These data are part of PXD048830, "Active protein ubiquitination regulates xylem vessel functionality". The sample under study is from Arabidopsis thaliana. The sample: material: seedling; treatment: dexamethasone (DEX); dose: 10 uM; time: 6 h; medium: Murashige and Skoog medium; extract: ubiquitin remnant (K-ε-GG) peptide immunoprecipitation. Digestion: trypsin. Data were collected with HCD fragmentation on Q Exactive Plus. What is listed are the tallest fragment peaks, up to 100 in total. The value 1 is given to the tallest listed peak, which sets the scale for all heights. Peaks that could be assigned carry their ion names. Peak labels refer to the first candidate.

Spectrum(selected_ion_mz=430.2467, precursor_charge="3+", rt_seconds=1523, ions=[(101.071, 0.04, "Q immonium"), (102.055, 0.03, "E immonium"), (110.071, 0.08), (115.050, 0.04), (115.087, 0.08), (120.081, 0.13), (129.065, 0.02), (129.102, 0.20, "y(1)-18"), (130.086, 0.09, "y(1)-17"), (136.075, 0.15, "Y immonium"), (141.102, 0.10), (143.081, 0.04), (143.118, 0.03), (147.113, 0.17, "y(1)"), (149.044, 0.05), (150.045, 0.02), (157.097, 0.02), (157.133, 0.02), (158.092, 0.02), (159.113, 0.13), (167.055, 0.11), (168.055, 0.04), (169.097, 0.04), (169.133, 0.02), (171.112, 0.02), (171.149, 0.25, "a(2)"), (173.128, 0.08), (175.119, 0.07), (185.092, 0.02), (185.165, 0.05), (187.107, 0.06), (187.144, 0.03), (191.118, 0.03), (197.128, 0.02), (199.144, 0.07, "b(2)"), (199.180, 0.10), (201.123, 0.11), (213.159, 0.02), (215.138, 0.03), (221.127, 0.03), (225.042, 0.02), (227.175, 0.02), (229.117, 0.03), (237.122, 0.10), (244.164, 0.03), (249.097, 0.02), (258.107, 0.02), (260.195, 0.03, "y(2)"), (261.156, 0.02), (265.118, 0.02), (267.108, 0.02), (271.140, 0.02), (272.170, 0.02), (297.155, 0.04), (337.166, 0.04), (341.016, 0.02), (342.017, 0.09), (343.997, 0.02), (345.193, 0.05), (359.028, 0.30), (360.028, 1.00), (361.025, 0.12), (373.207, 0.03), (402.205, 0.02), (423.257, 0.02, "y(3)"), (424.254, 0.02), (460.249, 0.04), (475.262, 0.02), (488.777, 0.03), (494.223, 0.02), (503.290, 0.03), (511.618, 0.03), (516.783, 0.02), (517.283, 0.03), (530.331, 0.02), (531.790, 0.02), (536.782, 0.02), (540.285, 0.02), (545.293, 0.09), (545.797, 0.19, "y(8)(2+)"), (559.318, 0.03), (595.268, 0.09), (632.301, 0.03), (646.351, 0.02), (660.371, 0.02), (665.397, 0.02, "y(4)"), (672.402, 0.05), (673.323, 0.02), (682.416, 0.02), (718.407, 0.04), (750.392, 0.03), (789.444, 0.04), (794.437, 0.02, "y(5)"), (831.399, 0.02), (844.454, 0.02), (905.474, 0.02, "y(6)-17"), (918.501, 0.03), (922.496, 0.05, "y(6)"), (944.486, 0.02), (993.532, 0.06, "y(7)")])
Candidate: VVPAQEK[GG]YIK (confidence 0.99)
Modified residues: a diglycine remnant of ubiquitin on K7; Calculated mass: 1287.7187 Da; Precursor mass error: -0.3 ppm